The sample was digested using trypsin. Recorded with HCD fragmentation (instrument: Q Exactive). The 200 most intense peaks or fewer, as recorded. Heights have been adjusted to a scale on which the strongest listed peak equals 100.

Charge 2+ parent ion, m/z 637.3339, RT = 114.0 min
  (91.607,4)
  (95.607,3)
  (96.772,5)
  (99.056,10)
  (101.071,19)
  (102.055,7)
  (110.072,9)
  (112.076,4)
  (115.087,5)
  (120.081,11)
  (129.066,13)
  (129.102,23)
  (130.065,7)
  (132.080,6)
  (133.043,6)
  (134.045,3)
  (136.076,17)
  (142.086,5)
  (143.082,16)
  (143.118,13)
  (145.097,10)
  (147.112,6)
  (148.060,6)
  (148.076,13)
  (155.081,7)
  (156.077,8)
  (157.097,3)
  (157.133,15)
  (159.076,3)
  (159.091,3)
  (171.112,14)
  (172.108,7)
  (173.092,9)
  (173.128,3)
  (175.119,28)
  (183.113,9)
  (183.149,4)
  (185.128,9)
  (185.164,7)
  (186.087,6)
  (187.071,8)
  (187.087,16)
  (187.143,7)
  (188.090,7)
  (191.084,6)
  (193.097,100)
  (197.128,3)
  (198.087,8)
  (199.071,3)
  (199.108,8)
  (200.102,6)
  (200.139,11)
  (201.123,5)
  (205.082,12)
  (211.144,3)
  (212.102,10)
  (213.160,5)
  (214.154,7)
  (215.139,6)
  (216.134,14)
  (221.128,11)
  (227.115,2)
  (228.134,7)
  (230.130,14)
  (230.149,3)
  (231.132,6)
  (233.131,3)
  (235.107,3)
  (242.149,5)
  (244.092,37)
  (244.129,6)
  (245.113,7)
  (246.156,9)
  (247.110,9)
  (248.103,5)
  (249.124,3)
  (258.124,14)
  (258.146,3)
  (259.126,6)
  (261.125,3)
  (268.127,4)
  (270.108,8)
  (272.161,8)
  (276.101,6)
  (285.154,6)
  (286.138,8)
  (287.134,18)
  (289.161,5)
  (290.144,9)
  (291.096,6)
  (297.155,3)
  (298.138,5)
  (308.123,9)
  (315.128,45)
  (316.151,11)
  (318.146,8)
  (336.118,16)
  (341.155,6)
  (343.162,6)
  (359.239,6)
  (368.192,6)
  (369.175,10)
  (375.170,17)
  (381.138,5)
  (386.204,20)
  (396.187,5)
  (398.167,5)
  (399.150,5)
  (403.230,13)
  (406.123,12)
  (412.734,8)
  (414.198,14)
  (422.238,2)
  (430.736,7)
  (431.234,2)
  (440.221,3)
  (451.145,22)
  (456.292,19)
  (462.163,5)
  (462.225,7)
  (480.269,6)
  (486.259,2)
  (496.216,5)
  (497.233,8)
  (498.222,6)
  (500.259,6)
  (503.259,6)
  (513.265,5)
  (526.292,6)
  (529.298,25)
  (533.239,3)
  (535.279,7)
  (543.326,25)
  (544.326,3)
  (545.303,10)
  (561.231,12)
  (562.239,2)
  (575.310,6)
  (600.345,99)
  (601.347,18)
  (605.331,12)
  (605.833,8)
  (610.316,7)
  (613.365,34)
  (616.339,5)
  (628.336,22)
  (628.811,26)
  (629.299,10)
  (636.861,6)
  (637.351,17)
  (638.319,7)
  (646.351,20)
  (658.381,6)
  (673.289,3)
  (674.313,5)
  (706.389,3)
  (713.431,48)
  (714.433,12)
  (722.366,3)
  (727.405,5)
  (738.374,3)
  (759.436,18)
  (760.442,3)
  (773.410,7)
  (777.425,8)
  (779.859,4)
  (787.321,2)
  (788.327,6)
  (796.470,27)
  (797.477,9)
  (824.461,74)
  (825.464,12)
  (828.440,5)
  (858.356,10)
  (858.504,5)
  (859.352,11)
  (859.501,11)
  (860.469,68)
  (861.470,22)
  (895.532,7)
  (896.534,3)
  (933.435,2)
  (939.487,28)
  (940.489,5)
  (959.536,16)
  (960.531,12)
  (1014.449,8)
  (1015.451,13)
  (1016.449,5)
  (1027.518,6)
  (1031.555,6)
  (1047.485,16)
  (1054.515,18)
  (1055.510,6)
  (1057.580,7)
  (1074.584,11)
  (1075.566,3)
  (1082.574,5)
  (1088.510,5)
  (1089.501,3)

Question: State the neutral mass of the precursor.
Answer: With 1.00728 as the proton mass, (m/z − 1.00728) × 2 = 1272.653 Da.

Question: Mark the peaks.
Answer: [(175.119, "y1"), (246.156, "y2"), (359.239, "y3"), (456.292, "y4"), (543.326, "y5"), (600.345, "y6"), (713.431, "y7"), (860.469, "y8"), (430.736, "y8++"), (959.536, "y9"), (480.269, "y9++"), (129.066, "b2"), (244.092, "b3"), (315.128, "b4"), (414.198, "b5"), (561.231, "b6"), (674.313, "b7"), (526.292, "y5-NH3"), (796.470, "y8-CH4SO"), (895.532, "y9-CH4SO"), (396.187, "b5-H2O"), (497.233, "b6-CH4SO"), (610.316, "b7-CH4SO"), (101.071, "a2"), (287.134, "a4"), (386.204, "a5"), (533.239, "a6"), (605.331, "prec-CH4SO++"), (258.146, "IGS internal"), (286.138, "DAV internal"), (318.146, "AVM[Oxidation] internal"), (431.234, "AVM[Oxidation]I internal"), (544.326, "y5 isotope"), (562.239, "b6 isotope"), (601.347, "y6 isotope"), (605.833, "prec-CH4SO++ isotope"), (714.433, "y7 isotope"), (797.477, "y8-CH4SO isotope"), (861.470, "y8 isotope"), (896.534, "y9-CH4SO isotope"), (960.531, "y9 isotope")]

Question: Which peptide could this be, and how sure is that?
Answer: GADAVM[Oxidation]IGSPIAR
Chance of being right: 99%

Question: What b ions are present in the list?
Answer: b2, b3, b4, b5, b6 and b7.

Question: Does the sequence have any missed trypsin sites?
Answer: Count: 0.